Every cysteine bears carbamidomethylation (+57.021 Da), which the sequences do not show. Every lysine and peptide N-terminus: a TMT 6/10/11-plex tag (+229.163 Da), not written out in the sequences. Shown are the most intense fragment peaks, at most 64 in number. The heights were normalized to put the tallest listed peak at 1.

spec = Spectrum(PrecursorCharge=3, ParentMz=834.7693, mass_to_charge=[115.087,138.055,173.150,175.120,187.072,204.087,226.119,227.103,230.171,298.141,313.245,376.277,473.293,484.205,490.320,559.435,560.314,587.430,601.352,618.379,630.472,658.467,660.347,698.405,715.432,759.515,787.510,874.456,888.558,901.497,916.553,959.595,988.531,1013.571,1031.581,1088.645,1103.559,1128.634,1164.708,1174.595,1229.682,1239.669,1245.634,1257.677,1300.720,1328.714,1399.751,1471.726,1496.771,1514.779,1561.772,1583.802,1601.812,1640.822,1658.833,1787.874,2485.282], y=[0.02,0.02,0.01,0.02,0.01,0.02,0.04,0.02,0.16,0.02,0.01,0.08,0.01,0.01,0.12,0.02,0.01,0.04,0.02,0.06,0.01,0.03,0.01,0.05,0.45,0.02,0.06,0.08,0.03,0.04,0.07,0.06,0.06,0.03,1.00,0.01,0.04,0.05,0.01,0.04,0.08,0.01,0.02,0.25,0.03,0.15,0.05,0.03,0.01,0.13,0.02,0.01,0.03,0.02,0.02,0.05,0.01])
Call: KAEEDPEAADSGEPQNK, probability 99%
Modified residues: only the fixed ones
Chemical formula: C97[13C]12H175N24[15N]3O39
Calculated monoisotopic mass: 2501.2854 Da
Precursor mass error: +0.3 ppm
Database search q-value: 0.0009
Source protein: Telomeric repeat-binding factor 2-interacting protein 1 (TERF2IP, Q9NYB0)
Precursor neutral mass: 2501.286 Da
Order not shown by the fragments: none
Peak assignments: 187.072 internal AD, 226.119 internal PQ, 227.103 internal PE, 230.171 cleaved tag, 298.141 internal PEA, 376.277 y1, 473.293 y2-NH3, 484.205 internal PEAAD, 490.320 y2, 559.435 a1, 587.430 b1, 601.352 y3-NH3, 618.379 y3, 630.472 a2, 658.467 b2, 698.405 y4-NH3, 715.432 y4, 759.515 a3, 787.510 b3, 888.558 a4, 901.497 y6, 916.553 b4, 988.531 y7, 1013.571 b5-H2O, 1031.581 b5, 1103.559 y8, 1128.634 b6, 1174.595 y9, 1229.682 a7, 1239.669 b7-H2O, 1245.634 y10, 1257.677 b7, 1300.720 a8, 1328.714 b8, 1399.751 b9, 1471.726 y12, 1496.771 b10-H2O, 1514.779 b10, 1583.802 b11-H2O, 1601.812 b11, 1640.822 b12-H2O, 1658.833 b12, 1787.874 b13

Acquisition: The sample was obtained from Homo sapiens. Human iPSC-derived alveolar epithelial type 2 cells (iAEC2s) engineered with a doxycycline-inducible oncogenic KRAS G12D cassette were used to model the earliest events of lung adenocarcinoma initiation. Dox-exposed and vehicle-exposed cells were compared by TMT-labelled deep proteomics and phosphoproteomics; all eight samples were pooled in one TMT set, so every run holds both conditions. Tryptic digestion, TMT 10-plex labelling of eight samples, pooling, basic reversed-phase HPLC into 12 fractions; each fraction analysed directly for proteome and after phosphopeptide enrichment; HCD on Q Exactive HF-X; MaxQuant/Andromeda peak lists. Experimental condition: strain: iPSC line with NKX2-1 GFP and SFTPC tdTomato reporters; material: iPSC-derived alveolar epithelial type 2 cells; genotype: doxycycline-inducible KRAS G12D in AAVS1; extract: whole proteome; tmt mix: doxycycline vs vehicle. Peptides were produced with trypsin as the protease. Acquisition was done on Q Exactive HF-X. Fragment m/z values are singly charged equivalents where a charge could be assigned, and as recorded otherwise.